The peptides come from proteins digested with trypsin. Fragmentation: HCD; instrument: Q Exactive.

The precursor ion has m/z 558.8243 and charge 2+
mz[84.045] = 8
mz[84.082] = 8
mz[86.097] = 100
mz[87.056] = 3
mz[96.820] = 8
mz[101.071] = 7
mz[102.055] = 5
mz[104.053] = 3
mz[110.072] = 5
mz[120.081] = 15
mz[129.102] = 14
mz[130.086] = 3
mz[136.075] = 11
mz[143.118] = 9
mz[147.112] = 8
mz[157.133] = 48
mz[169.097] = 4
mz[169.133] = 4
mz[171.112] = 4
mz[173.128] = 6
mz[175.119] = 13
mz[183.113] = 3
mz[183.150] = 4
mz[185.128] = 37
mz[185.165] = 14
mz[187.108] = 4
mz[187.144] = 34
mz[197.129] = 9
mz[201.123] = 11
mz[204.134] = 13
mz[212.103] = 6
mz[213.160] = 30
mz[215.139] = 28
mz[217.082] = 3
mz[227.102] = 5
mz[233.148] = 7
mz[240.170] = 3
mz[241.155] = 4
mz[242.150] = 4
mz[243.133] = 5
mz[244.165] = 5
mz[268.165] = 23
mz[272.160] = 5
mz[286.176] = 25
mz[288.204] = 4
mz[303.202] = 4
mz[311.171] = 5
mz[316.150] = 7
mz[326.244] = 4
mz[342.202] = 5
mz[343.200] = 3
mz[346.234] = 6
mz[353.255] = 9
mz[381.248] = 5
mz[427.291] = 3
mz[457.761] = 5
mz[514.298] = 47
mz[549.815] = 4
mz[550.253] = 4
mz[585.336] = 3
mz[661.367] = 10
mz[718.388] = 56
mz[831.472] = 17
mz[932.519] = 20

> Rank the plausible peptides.
ALTLGFPNVGK, probability 0.99

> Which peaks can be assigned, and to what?
imm. L/I: 86.097
y7: 718.388
a2: 157.133
y5: 514.298
b2: 185.128
int(LT-CO): 187.144
int(LT): 215.139
b3: 286.176
b3-H2O: 268.165
y9: 932.519
y8: 831.472
imm. F: 120.081
y1-H2O: 129.102
y2: 204.134
y6: 661.367
int(LG-CO): 143.118
int(LT-H2O): 197.129
y1: 147.112
imm. K-NH3: 84.082
int(PN): 212.103
b4-H2O: 381.248
int(TLG): 272.160
y9-H2O²⁺: 457.761
int(PNV): 311.171
precursor-H2O²⁺: 549.815
int(LG): 171.112
y3: 303.202
y2-NH3: 187.108
imm. N: 87.056
y1-NH3: 130.086
b6-H2O: 585.336

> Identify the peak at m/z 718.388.
Ion: y7. m/z: 718.388. Corresponds to the last 7 residues (GFPNVGK), charge 1+.

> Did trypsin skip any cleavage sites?
No, none.

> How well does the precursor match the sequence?
The mass error is +0.1 ppm, as the calculated m/z is 558.8242.